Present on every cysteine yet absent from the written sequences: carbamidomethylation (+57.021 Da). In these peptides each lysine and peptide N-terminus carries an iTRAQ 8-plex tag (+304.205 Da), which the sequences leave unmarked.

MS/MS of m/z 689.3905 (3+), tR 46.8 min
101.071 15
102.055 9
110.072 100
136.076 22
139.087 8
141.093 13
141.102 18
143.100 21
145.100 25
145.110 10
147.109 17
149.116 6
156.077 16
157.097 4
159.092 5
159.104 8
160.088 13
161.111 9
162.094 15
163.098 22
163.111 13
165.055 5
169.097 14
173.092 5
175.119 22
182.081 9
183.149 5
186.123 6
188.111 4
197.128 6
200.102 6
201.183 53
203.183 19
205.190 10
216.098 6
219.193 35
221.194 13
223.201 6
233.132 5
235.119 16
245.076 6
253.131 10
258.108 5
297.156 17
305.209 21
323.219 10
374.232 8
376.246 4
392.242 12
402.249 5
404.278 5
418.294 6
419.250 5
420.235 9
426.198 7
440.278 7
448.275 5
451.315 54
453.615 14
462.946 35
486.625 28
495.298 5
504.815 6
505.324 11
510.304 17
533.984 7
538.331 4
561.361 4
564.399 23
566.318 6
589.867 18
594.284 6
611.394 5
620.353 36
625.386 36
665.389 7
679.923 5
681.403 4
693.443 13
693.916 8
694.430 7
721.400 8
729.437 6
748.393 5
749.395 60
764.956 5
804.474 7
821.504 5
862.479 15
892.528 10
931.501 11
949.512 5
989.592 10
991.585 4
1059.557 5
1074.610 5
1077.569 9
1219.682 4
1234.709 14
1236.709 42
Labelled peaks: 451.315: y1 +K; 564.399: y2 +L; 693.443: y3 +E; 821.504: y4 +Q; 892.528: y5 +A; 989.592: y6 +P; 495.298: y6++; 392.242: b1 +S; 505.324: b2 +L; 620.353: b3 +D; 749.395: b4 +E; 862.479: b5 +I; 949.512: b6 +S; 1077.569: b7 +Q; 804.474: y4-NH3; 402.249: y4-H2O++; 931.501: b6-H2O; 1059.557: b7-H2O; 721.400: a4; 297.156: QPA internal; 426.198: PAQE internal; 101.071: Q immonium; 102.055: E immonium; 305.209: cleaved tag
Hits:
  SLDEISQPAQELK - secure
Formula: C76[13C]14H152N22[15N]2O30 | Calculated mass: 2065.1517 Da | Precursor error: -1.0 ppm | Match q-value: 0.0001 | Protein: Collagen alpha-3(VI) chain (COL6A3, P12111) | Protein positions: 561-573 | Organism: Homo sapiens | Measured neutral mass: 2065.150 Da | Residues the ladder does not order: none

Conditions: The sample material stems from Homo sapiens. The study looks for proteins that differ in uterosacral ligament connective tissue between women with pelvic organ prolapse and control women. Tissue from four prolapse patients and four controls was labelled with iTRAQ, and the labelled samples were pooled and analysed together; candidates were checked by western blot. Recorded for this sample: material: uterosacral ligament connective tissue. The digestion used trypsin. The mass spectrometer used for acquisition was Q Exactive.